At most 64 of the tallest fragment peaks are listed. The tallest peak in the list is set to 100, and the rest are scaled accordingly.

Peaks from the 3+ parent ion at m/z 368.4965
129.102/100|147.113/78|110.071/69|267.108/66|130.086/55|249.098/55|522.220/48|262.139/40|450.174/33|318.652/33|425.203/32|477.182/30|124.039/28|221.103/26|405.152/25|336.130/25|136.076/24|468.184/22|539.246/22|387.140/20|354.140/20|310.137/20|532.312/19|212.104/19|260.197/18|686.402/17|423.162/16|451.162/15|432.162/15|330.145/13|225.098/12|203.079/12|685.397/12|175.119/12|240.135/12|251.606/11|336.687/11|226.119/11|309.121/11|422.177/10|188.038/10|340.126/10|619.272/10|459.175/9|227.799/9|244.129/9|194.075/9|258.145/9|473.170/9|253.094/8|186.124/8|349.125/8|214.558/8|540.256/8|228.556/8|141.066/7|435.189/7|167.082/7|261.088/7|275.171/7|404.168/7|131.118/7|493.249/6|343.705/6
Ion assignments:
147.113,y1 +K
262.139,y2 +D
425.203,y3 +Y
539.246,y4 +N
318.652,y5^2 +P
267.108,b2 +EH
354.140,b3 +S
468.184,b4 +N
129.102,y1-H2O
130.086,y1-NH3
244.129,y2-H2O
522.220,y4-NH3
619.272,y5-NH3
310.137,y5-NH3^2
249.098,b2-H2O
336.130,b3-H2O
450.174,b4-H2O
212.104,int NP
225.098,int HS
110.071,Imm-H
136.076,Imm-Y
Best hit: EHSNPNYDK [0.99]
Modified residues: none | Formula: C46H66N14O18 | Theoretical neutral mass: 1102.4680 Da | Precursor mass error: -0.3 ppm | Bonds covered: 7 of 8 | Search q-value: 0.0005 | From protein: Cytoplasmic dynein 1 heavy chain 1 (Dync1h1, Q9JHU4) | Position in protein: 1982-1990 | Organism: Mus musculus | Order not fixed by the main ion series: E1-H2

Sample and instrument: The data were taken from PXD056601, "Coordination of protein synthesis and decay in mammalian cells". The origin of the sample is Mus musculus. Enzyme used for proteolysis: trypsin. Spectra from Orbitrap Exploris 480, fragmentation method HCD.